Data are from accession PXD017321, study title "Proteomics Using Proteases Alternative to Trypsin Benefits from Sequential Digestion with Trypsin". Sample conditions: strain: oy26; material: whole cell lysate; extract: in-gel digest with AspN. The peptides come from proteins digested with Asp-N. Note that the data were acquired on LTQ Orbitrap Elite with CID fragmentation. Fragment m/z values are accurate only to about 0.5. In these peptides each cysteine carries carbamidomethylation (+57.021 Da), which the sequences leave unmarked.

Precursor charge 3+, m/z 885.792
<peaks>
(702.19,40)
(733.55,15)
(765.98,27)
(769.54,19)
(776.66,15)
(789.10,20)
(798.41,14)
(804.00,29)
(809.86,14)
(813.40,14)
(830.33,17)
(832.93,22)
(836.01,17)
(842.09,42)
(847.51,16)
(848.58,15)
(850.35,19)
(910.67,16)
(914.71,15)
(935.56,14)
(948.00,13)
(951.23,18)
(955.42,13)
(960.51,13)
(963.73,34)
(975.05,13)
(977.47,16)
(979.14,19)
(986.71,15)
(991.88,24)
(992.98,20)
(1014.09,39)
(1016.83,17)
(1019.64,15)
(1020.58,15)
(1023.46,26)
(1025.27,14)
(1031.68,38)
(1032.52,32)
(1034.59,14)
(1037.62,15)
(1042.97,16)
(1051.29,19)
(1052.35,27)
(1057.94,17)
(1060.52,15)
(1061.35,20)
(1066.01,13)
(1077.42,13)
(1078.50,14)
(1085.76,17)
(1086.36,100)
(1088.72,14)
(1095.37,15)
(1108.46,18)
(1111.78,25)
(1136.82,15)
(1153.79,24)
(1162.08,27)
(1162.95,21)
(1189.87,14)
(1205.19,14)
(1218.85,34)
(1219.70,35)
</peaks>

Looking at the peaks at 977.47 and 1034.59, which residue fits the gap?
Measured gap 57.12 versus residue mass 57.02: a match to glycine (G).

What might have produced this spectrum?
  DYAWAKELGLVRKPSSFICTISN (prob. 0.99)

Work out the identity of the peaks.
702.19: b12++, 765.98: b13++, 842.09: b22+++, 975.05: b17++, 977.47: b8, 1025.27: y18++, 1031.68: b18++, 1034.59: b9, 1111.78: b19++, 1162.08: b20++, 1218.85: b21++

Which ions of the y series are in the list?
y18.